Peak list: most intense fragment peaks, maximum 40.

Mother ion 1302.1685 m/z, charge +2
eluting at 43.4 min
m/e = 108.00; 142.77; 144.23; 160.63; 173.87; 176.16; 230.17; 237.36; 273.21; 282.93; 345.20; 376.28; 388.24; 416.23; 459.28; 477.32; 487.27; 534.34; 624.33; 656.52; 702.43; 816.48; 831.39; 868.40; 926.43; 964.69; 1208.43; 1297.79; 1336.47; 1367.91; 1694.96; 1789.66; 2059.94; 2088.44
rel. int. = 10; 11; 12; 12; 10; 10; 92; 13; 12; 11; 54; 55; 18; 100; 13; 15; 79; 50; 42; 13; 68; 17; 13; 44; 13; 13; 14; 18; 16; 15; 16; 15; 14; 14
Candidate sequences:
  [+229.1629]-N[+0.9840]AAHEDGGIYSLTVENPAGTK[+229.1629] 0.99
Modifications: a TMT 6/10/11-plex tag on the N-terminus, deamidation on N1 and a TMT 6/10/11-plex tag on K21
Calculated mass: 2602.3281 Da
Share of listed intensity explained: 70%
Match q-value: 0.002
Source protein: Titin (Ttn, A2ASS6)
Position in protein: 19067-19087
Precursor neutral mass: 2602.322 Da
Stretches of unproven order: E5-D6, G7-E15, P17-A18
Peak assignments: intact tag (230.17), b1 (345.20), y1 (376.28), a2 (388.24), b2 (416.23), a3 (459.28), y2 (477.32), b3 (487.27), y3 (534.34), b4 (624.33), y5 (702.43), y6 (816.48), b6 (868.40)

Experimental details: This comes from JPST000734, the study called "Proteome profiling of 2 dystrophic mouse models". The sample analysed here came from Mus musculus. Proteins were digested with trypsin. Recorded with HCD fragmentation (instrument: Q Exactive).